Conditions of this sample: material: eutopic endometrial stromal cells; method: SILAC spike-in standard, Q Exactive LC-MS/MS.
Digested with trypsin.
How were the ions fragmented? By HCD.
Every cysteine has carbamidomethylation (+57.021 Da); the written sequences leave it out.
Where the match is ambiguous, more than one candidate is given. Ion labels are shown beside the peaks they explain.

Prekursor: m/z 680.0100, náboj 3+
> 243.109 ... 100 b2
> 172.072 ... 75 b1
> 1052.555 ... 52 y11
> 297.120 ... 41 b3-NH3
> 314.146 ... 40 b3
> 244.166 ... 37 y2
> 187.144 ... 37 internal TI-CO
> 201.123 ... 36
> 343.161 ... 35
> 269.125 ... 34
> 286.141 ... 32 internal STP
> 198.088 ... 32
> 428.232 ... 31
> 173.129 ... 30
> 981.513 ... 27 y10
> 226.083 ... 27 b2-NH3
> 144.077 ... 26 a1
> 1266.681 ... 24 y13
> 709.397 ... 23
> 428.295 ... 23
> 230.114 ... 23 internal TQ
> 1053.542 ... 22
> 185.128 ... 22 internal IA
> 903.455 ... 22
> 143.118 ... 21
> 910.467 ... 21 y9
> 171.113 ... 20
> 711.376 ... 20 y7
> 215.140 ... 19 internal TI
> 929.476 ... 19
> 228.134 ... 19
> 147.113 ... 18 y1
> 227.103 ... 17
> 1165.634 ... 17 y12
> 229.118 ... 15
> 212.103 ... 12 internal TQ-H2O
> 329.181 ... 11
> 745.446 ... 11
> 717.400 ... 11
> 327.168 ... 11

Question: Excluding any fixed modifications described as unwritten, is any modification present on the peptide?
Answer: Yes, the peptide carries carbamylation on the N-terminus.

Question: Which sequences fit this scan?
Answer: (+43.01)-QAAASATQTIAAAQHAASTPK
Assignment confidence: 90%
Next best: none

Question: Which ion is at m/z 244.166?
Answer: m/z 244.166 represents y2, namely the last 2 residues (PK), charge 1+.